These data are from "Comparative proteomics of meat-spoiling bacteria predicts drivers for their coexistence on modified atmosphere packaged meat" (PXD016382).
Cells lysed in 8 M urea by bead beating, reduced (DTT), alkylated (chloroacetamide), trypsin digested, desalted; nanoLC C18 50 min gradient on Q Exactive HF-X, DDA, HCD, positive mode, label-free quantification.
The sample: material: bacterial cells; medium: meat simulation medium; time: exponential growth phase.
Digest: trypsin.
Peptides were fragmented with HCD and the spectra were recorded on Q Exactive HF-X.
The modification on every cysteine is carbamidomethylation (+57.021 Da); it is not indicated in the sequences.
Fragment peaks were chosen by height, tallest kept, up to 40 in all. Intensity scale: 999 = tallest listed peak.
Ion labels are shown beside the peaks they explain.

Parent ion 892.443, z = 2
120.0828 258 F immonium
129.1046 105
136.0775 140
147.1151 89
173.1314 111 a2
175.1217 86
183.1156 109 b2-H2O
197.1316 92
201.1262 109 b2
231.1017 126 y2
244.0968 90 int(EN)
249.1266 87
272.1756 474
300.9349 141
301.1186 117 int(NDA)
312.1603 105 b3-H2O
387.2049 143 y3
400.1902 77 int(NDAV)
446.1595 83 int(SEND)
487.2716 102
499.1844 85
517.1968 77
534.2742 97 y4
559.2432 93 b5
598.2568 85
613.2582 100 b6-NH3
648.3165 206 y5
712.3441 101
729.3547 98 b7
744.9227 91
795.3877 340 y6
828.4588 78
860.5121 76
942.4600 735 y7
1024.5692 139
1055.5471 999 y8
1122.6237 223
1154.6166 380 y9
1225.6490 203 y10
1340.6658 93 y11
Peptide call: LSENDAVIFFNFRPD
P(correct): 99%
Modifications: none | Calculated mass: 1782.8577 Da | Share of listed intensity explained: 67% | Bonds covered: 11 of 14 | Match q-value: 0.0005 | Observed mass: 1782.871 Da | Order not fixed by the main ion series: L1-S2, E3-N4, P14-D15